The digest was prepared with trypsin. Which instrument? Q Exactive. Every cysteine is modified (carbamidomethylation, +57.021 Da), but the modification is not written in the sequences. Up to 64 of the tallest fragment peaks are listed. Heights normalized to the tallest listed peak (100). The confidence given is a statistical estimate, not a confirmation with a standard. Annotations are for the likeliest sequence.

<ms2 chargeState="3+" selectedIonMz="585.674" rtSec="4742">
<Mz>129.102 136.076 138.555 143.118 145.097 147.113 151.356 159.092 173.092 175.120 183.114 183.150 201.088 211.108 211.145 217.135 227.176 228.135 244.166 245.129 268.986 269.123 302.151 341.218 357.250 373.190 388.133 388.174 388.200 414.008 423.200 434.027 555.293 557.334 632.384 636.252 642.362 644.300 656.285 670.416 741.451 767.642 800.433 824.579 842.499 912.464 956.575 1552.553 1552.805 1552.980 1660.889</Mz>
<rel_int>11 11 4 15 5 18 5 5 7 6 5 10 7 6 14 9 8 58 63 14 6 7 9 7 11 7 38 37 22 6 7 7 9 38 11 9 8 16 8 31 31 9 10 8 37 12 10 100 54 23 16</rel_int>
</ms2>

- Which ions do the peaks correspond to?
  {"147.113": "y1", "244.166": "y2", "357.250": "y3", "557.334": "y5", "670.416": "y6", "741.451": "y7", "842.499": "y8", "228.135": "b2", "341.218": "b3", "642.362": "b6", "800.433": "b8", "129.102": "y1-H2O", "211.108": "b2-NH3", "302.151": "internal PFG", "373.190": "internal PFGA"}

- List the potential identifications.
  INIPFGASLTALAELPK (99%)

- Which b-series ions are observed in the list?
  b2, b3, b6 and b8.